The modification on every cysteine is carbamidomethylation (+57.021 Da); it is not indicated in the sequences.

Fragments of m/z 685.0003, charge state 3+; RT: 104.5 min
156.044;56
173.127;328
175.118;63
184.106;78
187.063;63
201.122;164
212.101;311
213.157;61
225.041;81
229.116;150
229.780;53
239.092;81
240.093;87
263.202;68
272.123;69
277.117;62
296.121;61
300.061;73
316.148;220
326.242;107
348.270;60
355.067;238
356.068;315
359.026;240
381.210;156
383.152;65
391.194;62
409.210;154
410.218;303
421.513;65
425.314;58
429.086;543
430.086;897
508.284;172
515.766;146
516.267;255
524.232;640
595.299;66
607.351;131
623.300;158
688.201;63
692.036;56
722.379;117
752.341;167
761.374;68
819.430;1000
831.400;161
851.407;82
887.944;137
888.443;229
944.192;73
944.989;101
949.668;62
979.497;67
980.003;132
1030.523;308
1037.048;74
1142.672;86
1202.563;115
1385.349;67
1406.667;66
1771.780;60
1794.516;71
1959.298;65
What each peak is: {"y(1) +R": 175.118, "y(4) +VSF": 508.284, "y(5) +V": 607.351, "y(6) +D": 722.379, "y(7) +P": 819.430, "y(7)++": 410.218, "y(9) +PN": 1030.523, "y(9)++": 515.766, "y(11) +GD": 1202.563, "b(3) +[Gln->pyro-Glu]-QPS": 296.121, "b(5) +LD": 524.232, "b(6) +V": 623.300, "b(7) +E": 752.341, "b(8) +V": 851.407, "b(4)-H2O": 391.194, "int. VGD": 272.123, "int. SLD": 316.148}
Proposed sequence: [Gln->pyro-Glu]-QPSLDVEVGDPNPDVVSFR
Estimated probability: 0.99
Molecular formula: C90H137N23O32
Mass error: -0.5 ppm
Explained intensity: 37%
Cleavages seen: 11 of 18
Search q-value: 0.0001
Protein match: Dual specificity calcium/calmodulin-dependent 3',5'-cyclic nucleotide phosphodiesterase 1B (PDE1B, Q01064)
Location: 464-482
Organism: Homo sapiens
Precursor neutral mass: 2051.979 Da
Residues whose order the peaks leave open: Q1-S3, L4-D5, G9-D10, P11-N12, V16-F18

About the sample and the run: In terms of species, the sample is from Homo sapiens. Proteolytic enzyme: trypsin. Peptides were fragmented with HCD and the spectra were recorded on Orbitrap Fusion Lumos.